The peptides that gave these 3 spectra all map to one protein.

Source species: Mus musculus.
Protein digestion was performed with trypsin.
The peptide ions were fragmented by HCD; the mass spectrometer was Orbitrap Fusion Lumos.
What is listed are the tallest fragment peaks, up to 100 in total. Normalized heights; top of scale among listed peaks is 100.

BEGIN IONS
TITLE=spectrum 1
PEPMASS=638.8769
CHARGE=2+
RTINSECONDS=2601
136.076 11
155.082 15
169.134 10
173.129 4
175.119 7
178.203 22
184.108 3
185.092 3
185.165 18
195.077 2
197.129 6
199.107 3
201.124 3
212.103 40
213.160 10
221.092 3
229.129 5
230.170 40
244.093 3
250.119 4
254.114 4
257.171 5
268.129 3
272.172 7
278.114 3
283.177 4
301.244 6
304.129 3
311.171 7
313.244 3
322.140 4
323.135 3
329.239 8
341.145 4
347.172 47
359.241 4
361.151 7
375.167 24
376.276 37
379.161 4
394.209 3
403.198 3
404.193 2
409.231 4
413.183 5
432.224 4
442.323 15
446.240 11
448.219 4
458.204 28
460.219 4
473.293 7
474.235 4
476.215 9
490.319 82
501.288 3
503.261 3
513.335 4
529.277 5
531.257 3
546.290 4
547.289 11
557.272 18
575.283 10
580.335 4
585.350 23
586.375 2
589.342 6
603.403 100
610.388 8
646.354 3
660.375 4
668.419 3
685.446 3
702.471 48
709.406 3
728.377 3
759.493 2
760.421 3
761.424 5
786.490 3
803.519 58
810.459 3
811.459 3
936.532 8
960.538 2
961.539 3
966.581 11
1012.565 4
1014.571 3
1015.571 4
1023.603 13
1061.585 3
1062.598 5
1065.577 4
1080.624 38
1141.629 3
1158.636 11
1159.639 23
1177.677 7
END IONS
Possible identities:
#1 VPGGYTVINK(tmt) (firm, 99%)
Fragment ions:
136.076  immonium Y
155.082  int(PG)
169.134  a2
173.129  int(TV-CO)
185.165  int(VI-CO)
197.129  b2
201.124  int(TV)
212.103  int(PGG)
213.160  int(VI)
221.092  int(GY)
230.170  whole tag
278.114  int(GGY)
283.177  a4
304.129  int(GYT-H2O)
311.171  b4
322.140  int(GYT)
375.167  int(PGGY)
376.276  y1
379.161  int(GGYT)
446.240  a5
473.293  y2-NH3
474.235  b5
476.215  int(PGGYT)
490.319  y2
547.289  a6
557.272  b6-H2O
575.283  b6
580.335  y9-H2O²⁺
586.375  y3-NH3
589.342  y9²⁺
603.403  y3
685.446  y4-NH3
702.471  y4
786.490  y5-NH3
803.519  y5
966.581  y6
1023.603  y7
1080.624  y8
1177.677  y9

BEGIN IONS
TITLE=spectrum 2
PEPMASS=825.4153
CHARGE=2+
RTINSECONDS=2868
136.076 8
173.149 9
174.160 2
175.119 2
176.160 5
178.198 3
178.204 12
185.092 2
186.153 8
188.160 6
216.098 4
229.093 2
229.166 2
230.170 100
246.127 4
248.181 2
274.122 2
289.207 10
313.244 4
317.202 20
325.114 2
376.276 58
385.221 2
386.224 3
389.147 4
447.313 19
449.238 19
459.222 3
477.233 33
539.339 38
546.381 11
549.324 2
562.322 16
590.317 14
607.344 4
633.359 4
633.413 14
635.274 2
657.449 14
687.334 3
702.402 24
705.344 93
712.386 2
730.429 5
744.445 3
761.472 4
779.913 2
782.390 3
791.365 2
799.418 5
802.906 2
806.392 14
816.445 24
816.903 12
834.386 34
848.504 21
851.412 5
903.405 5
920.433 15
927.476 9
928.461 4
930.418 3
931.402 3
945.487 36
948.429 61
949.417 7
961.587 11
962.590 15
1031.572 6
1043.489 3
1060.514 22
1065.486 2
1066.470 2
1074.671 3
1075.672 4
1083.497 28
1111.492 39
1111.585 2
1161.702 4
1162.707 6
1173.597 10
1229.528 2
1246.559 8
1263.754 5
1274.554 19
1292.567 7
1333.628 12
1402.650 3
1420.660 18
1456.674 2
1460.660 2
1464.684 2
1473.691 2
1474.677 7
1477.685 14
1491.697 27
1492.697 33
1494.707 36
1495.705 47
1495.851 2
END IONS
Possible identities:
#1 (tmt)-SC(cam)LDENYYK(tmt) (firm, 99%)
Fragment ions:
136.076  immonium Y
230.170  whole tag
246.127  int(C(cam)L-CO)
274.122  int(C(cam)L)
289.207  a1
317.202  b1
376.276  y1
389.147  int(C(cam)LD)
449.238  a2
459.222  b2-H2O
477.233  b2
539.339  y2
562.322  a3
590.317  b3
687.334  b4-H2O
702.402  y3
705.344  b4
799.418  y4-NH3
806.392  a5
816.445  y4
816.903  prec-NH3²⁺
834.386  b5
920.433  a6
927.476  y5-H2O
928.461  y5-NH3
930.418  b6-H2O
931.402  b6-NH3
945.487  y5
948.429  b6
1043.489  y6-NH3
1060.514  y6
1083.497  a7
1111.492  b7
1173.597  y7
1246.559  a8
1274.554  b8
1333.628  y8

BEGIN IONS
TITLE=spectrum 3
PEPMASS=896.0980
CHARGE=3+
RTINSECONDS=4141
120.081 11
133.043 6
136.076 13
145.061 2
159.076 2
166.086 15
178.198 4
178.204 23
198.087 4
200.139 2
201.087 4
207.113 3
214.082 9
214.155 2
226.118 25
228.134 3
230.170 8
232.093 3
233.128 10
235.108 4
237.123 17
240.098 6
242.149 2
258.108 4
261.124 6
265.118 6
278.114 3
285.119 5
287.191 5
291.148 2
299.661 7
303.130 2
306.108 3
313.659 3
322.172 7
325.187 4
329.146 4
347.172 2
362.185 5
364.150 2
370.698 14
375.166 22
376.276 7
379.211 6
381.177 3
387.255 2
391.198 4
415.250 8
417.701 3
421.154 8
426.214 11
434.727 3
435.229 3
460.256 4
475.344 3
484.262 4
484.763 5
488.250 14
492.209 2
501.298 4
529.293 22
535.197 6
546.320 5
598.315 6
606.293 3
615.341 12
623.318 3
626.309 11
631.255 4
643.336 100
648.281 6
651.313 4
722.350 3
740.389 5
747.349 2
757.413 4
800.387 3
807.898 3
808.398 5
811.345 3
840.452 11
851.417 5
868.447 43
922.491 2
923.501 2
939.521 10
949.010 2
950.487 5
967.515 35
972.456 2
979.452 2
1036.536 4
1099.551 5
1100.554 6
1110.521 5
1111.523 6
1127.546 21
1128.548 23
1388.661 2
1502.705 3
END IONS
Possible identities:
#1 (tmt)-GQNNPQVC(cam)PYNLYAEQLSGSAF (firm, 99%)
Fragment ions:
120.081  immonium F
133.043  immonium C(cam)
136.076  immonium Y
145.061  int(SG)
159.076  int(SA)
166.086  y1
200.139  int(QV-CO)
201.087  int(AE)
207.113  int(YA-CO)
214.082  int(SGS-H2O)
214.155  int(QL-CO)
226.118  int(PQ)
228.134  int(QV)
230.170  whole tag
232.093  int(SGS)
233.128  int(PY-CO)
235.108  int(YA)
237.123  y2
240.098  int(EQ-H2O)
242.149  int(QL)
258.108  int(EQ)
261.124  int(PY)
278.114  int(YN)
287.191  b1
303.130  int(SGSA)
325.187  int(PQV)
329.146  int(AEQ)
364.150  int(YAE)
375.166  int(PYN)
381.177  y4
387.255  a2
391.198  int(YNL)
415.250  b2
421.154  int(C(cam)PY)
488.250  int(PYNL)
492.209  int(YAEQ)
501.298  a3
529.293  b3
535.197  int(C(cam)PYN)
615.341  a4
626.309  b4-NH3
643.336  b4
651.313  int(PYNLY)
722.350  int(PYNLYA)
740.389  b5
840.452  a6
851.417  b6-NH3
868.447  b6
939.521  a7
950.487  b7-NH3
967.515  b7
1099.551  a8
1100.554  a8 M+1
1110.521  b8-NH3
1111.523  b8-NH3 M+1
1127.546  b8
1128.548  b8 M+1

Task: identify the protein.
Homogentisate 1,2-dioxygenase (Hgd, O09173).

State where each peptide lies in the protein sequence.
GQNNPQVCPYNLYAEQLSGSAF (28-49), VPGGYTVINK (239-248), SCLDENYYK (417-425).

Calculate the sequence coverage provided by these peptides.
Of 445 residues, they cover 41 (9%).